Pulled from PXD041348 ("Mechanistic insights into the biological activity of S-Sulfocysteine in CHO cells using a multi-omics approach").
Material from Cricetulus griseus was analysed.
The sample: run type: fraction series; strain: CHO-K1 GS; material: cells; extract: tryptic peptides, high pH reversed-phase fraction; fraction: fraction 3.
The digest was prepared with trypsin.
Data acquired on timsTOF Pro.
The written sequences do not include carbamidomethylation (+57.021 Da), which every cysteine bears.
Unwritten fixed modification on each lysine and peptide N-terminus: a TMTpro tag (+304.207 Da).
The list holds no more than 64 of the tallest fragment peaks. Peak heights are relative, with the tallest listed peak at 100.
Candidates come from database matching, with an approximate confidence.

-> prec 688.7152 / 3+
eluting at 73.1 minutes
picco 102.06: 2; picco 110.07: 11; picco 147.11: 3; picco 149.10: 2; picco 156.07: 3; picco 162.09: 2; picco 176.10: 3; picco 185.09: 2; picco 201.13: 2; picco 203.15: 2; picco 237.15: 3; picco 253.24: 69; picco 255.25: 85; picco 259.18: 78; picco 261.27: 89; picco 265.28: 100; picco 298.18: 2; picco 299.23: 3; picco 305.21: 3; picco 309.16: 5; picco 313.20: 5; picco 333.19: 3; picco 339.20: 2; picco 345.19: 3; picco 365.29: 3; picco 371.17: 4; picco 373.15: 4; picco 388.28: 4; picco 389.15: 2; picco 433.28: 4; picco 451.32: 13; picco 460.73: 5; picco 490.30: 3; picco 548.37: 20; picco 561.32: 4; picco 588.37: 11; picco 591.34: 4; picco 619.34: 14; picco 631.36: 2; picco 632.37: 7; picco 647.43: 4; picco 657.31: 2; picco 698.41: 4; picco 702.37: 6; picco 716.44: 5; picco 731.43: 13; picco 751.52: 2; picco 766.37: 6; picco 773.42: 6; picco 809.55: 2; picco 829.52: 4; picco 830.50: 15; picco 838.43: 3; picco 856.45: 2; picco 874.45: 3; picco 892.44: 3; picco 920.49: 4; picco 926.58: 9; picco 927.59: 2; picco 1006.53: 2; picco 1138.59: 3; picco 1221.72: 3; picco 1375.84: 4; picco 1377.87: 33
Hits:
1) QGEM(ox)ATISPLQHK (90%)
Modified residues: oxidation on M4 | Elemental formula: C77[13C]14H152N20[15N]4O27S | Theoretical neutral mass: 2063.1331 Da | Precursor error: -4.5 ppm | Bonds covered: 9 of 12 | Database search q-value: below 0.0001 | Measured neutral mass: 2063.124 Da
Matched peaks:
picco 102.06: 2 <E immonium>; picco 110.07: 11 <H immonium>; picco 147.11: 3 <n/a>; picco 149.10: 2 <n/a>; picco 156.07: 3 <n/a>; picco 162.09: 2 <n/a>; picco 176.10: 3 <n/a>; picco 185.09: 2 <n/a>; picco 201.13: 2 <n/a>; picco 203.15: 2 <n/a>; picco 237.15: 3 <n/a>; picco 253.24: 69 <n/a>; picco 255.25: 85 <n/a>; picco 259.18: 78 <n/a>; picco 261.27: 89 <n/a>; picco 265.28: 100 <n/a>; picco 298.18: 2 <n/a>; picco 299.23: 3 <n/a>; picco 305.21: 3 <n/a>; picco 309.16: 5 <n/a>; picco 313.20: 5 <n/a>; picco 333.19: 3 <n/a>; picco 339.20: 2 <n/a>; picco 345.19: 3 <n/a>; picco 365.29: 3 <n/a>; picco 371.17: 4 <n/a>; picco 373.15: 4 <n/a>; picco 388.28: 4 <n/a>; picco 389.15: 2 <n/a>; picco 433.28: 4 <b(1)>; picco 451.32: 13 <y(1)>; picco 460.73: 5 <n/a>; picco 490.30: 3 <b(2)>; picco 548.37: 20 <n/a>; picco 561.32: 4 <n/a>; picco 588.37: 11 <y(2)>; picco 591.34: 4 <a(3)>; picco 619.34: 14 <b(3)>; picco 631.36: 2 <n/a>; picco 632.37: 7 <n/a>; picco 647.43: 4 <n/a>; picco 657.31: 2 <n/a>; picco 698.41: 4 <n/a>; picco 702.37: 6 <b(4)-CH4SO>; picco 716.44: 5 <y(3)>; picco 731.43: 13 <n/a>; picco 751.52: 2 <n/a>; picco 766.37: 6 <b(4)>; picco 773.42: 6 <b(5)-CH4SO>; picco 809.55: 2 <n/a>; picco 829.52: 4 <y(4)>; picco 830.50: 15 <n/a>; picco 838.43: 3 <n/a>; picco 856.45: 2 <n/a>; picco 874.45: 3 <n/a>; picco 892.44: 3 <n/a>; picco 920.49: 4 <n/a>; picco 926.58: 9 <y(5)>; picco 927.59: 2 <n/a>; picco 1006.53: 2 <n/a>; picco 1138.59: 3 <b(8)>; picco 1221.72: 3 <n/a>; picco 1375.84: 4 <n/a>; picco 1377.87: 33 <n/a>